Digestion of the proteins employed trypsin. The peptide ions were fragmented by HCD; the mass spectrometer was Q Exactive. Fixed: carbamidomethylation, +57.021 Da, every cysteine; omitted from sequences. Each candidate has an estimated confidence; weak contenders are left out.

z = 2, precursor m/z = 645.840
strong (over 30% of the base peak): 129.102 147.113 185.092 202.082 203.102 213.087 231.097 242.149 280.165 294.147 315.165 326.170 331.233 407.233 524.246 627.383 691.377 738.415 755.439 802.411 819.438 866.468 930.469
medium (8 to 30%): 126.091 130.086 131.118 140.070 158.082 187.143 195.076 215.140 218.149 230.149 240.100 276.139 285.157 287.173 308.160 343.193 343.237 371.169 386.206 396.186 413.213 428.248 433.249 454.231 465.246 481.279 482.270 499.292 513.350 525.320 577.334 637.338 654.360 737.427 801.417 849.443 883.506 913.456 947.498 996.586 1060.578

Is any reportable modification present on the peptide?
Yes, modified as follows: acetylation on K7 and oxidation on M9.

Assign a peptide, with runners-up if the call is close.
ETLQQNK[Acetyl]IM[Oxidation]K (90%)

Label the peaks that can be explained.
- y1, 147.11
- y2, 294.15
- y3, 407.23
- y4, 577.33
- y5, 691.38
- y6, 819.44
- y7, 947.50
- y8, 1060.58
- b2, 231.10
- y1-H2O, 129.10
- y1-NH3, 130.09
- y2-CH4SO, 230.15
- y2-H2O, 276.14
- y5-CH4SO, 627.38
- y6-CH4SO, 755.44
- y6-NH3, 802.41
- y7-NH3, 930.47
- y8-CH4SO, 996.59
- b2-H2O, 213.09
- b3-H2O, 326.17
- b4-H2O, 454.23
- a2, 203.10
- int(QQN), 371.17
- int(QNK[Acetyl]), 413.21
- imm K(ac)-NH3, 126.09

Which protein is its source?
Histidine kinase/HSP90-like ATPase domain-containing protein (BJF96_g10073, A0AA44W839), residues 375 to 384; the same sequence is also encoded elsewhere (other genes: 1).

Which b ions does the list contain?
b2.

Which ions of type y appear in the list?
y1, y2, y3, y4, y5, y6, y7 and y8.

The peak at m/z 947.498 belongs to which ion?
The peak at m/z 947.498 belongs to y7, i.e. the last 7 residues (QQNKIMK), charge 1+.